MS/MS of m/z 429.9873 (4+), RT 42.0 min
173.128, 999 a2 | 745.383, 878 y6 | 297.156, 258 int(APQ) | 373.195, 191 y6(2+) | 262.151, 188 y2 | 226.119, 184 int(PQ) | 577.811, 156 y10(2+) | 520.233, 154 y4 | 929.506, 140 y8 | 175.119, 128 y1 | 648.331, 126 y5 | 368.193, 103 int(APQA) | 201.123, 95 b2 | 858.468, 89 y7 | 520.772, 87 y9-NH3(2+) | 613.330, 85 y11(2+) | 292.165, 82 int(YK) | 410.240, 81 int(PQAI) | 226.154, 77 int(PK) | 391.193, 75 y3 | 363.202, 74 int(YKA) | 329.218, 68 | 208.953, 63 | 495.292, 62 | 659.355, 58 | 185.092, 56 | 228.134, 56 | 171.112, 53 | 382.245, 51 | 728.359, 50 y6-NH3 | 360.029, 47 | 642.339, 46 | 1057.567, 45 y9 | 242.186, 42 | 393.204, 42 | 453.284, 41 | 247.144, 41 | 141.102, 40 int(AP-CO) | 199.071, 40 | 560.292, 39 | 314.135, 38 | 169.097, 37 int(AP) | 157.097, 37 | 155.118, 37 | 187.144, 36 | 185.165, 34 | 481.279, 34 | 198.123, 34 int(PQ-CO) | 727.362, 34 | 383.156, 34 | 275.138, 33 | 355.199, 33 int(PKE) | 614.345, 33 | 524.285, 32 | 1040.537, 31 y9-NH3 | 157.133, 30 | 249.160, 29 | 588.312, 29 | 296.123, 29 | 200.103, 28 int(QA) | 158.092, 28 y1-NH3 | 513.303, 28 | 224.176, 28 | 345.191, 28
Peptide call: SLYKAPQAIPKEESR
P(correct): 99%
Other possibilities: none
PTMs: none | Calculated mass: 1715.9206 Da | Mass error: -0.3 ppm | Share of listed intensity explained: 77% | Backbone bonds with an ion: 12 of 14 | Protein: Radial spoke head component 4A (RSPH4A, F6Q808) | Position in protein: 406-420 | Taxon: Equus caballus | Neutral mass: 1715.920 Da

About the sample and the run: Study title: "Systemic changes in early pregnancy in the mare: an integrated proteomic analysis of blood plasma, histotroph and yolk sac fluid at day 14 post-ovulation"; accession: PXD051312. Derived from Equus caballus. Digestion protease: trypsin. Spectra were acquired by HCD fragmentation.